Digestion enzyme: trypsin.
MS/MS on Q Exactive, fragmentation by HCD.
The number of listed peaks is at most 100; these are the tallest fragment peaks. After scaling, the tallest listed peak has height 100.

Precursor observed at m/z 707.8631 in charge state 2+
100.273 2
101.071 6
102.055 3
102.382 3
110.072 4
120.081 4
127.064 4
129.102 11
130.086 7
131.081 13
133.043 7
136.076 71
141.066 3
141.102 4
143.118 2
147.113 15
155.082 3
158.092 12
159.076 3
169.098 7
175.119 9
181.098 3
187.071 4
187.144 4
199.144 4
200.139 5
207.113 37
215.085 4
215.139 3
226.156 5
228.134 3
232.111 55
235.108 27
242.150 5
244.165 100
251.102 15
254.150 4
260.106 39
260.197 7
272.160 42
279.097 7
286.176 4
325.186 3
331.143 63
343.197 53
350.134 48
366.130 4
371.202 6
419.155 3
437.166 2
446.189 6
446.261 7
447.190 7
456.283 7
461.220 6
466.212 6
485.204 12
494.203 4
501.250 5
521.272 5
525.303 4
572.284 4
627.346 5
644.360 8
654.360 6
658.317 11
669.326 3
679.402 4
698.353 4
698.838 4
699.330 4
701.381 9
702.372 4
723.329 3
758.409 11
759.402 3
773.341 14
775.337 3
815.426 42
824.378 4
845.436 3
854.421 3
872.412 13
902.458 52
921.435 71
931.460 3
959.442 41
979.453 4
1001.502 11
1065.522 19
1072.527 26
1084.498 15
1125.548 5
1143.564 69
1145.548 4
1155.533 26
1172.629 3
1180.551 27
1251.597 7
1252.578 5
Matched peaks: 102.06 = imm E; 110.07 = imm H; 129.10 = y1-H2O+; 130.09 = y1-NH3+; 131.08 = a1+; 147.11 = y1+; 159.08 = b1+; 244.17 = a2+; 254.15 = b2-H2O+; 272.16 = b2+; 325.19 = b3-H2O+; 343.20 = b3+; 371.20 = y3+; 456.28 = b4+; 525.30 = b5-H2O+; 572.28 = y11++; 658.32 = y6+; 773.34 = y7+; 872.41 = y8+; 959.44 = y9+; 1072.53 = y10+; 1125.55 = y11-H2O+; 1143.56 = y11+
Top hit: [+57.0215]-TIALSVDSAESHK, probability 55%; else other, probability 45%